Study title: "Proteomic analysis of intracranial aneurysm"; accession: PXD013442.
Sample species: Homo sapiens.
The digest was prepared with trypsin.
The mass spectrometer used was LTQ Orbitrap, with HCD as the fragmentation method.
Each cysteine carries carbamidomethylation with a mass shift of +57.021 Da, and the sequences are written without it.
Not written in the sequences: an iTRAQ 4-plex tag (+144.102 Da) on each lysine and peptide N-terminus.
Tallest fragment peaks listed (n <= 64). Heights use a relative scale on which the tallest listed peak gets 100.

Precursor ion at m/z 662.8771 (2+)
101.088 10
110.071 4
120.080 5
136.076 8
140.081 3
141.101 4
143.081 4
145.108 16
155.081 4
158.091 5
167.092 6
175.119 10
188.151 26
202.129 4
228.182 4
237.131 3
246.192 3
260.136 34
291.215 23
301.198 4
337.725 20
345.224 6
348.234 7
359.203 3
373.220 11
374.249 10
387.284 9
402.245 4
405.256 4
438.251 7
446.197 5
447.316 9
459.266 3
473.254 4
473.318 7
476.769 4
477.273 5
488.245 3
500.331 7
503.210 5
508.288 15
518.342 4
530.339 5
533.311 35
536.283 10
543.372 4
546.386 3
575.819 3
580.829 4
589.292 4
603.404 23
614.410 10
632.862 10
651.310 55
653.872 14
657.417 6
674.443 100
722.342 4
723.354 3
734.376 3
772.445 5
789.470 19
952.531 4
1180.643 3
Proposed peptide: DLYDAGVKR, 99%
PTMs: only the fixed ones; Elemental formula: C53[13C]6H97N15[15N]2O17; Mass error: +0.5 ppm; Intensity explained: 64%; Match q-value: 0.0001; Order not fixed by the main ion series: none
Peak annotations:
Y immonium	136.076
tag ion	145.108
y1-NH3	158.091
y1	175.119
b1	260.136
y5++	337.725
a2	345.224
b2	373.220
y2	447.316
y7++	476.769
internal AGVK	500.331
a3	508.288
y8++	533.311
b3	536.283
y3	546.386
b8++	575.819
y4	603.404
b4	651.310
p-H2O++	653.872
y5-NH3	657.417
y5	674.443
b5	722.342
y6-NH3	772.445
y6	789.470
y7	952.531